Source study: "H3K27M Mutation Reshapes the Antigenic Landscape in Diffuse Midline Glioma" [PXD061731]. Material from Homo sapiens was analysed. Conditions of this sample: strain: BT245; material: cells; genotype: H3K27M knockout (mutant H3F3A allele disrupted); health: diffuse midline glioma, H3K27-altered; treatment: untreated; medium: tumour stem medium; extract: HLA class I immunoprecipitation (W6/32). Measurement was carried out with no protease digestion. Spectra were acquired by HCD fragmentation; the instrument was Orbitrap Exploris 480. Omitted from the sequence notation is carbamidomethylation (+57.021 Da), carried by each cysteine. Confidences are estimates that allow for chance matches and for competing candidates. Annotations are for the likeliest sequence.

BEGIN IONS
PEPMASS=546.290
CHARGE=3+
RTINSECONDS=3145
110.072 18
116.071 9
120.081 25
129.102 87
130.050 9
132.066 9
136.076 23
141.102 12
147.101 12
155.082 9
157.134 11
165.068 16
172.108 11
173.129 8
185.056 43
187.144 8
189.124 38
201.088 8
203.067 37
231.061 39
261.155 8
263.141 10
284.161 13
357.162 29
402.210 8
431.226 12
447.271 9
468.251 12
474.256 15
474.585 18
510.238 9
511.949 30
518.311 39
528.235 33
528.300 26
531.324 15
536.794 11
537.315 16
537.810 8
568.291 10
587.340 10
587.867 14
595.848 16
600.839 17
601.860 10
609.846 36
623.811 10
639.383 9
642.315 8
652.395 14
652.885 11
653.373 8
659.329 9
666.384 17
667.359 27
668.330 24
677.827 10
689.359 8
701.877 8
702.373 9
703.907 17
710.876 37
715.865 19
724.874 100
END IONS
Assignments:
| m/z | ion |
|---|---|
| 189.124 | y2+ +LG |
| 639.383 | y11++ |
| 703.907 | y12++ +E |
| 231.061 | b2+ +DD |
| 568.291 | b9++ |
| 668.330 | b11++ +EA |
| 724.874 | b12++ +L |
| 623.811 | b10-H2O++ |
| 659.329 | b11-H2O++ |
| 715.865 | b12-H2O++ |
| 203.067 | a2+ |
| 136.076 | imm Y |
Top hit: DDESLRKYKEALLG (confidence 0.90)
Monoisotopic mass: 1635.8468 Da
Explained intensity: 28%
Backbone bonds with an ion: 5 of 13
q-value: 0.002
From protein: Rho GDP-dissociation inhibitor 1 (ARHGDIA, P52565)
Residues: 44-57
Protein's organism: Homo sapiens
Measured neutral mass: 1635.848 Da